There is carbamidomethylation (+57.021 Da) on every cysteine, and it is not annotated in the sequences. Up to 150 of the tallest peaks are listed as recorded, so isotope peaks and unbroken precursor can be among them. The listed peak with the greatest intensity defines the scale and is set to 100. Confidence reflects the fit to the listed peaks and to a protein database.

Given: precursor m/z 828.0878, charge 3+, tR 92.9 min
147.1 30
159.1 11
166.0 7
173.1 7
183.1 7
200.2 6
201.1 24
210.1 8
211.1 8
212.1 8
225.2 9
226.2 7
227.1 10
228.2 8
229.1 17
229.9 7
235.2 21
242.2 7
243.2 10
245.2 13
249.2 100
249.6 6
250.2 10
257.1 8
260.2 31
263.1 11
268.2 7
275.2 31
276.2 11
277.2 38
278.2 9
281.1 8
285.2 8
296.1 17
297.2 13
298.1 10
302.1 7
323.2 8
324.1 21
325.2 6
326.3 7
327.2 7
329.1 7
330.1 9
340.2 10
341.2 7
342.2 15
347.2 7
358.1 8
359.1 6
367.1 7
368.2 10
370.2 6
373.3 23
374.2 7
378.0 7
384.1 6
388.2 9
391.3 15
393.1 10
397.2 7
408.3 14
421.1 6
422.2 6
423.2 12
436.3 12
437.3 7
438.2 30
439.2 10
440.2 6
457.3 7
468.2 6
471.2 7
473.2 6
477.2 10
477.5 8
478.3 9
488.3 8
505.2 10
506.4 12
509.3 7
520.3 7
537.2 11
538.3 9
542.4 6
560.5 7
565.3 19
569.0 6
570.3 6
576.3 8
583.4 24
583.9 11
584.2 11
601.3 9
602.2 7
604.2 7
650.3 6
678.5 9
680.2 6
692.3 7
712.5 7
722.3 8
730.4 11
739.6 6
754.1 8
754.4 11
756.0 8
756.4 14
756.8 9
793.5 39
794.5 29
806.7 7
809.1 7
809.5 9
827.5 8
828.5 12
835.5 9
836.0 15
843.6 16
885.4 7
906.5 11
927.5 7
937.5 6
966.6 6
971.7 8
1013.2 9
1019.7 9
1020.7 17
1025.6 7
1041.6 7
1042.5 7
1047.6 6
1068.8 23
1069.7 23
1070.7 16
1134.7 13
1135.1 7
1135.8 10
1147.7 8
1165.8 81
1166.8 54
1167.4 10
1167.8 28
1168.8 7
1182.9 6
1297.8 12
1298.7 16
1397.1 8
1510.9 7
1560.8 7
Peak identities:
147.1,y1 +K
260.2,y2 +L
373.3,y3 +L
488.3,y4 +D
601.3,y5 +I
730.4,y6 +E
843.6,y7 +I
971.7,y8 +Q
1068.8,y9 +P
1165.8,y10 +P
754.1,y13 2+ +GFH
835.5,y14 2+ +Y
966.6,y16 2+ +YV
277.2,b2 +YL
391.3,b3 +N
756.4,b12 2+
243.2,y2-NH3
712.5,y6-H2O
1147.7,y10-H2O
249.2,a2
583.4,y10 2+ or y5-H2O
1166.8,y10 isotope
Call: YLNCYVYGFHPPQIEIDLLK
Est. probability: 0.99
PTMs: only the fixed ones | Monoisotopic mass: 2481.2403 Da | Matched intensity: 29% | Cleavages seen: 15 of 19 | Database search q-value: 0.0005 | Termini: one end was not made by the enzyme

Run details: Peptides were produced with trypsin as the protease. Which fragmentation method? HCD. Expect fragment mass errors of up to 0.5 m/z.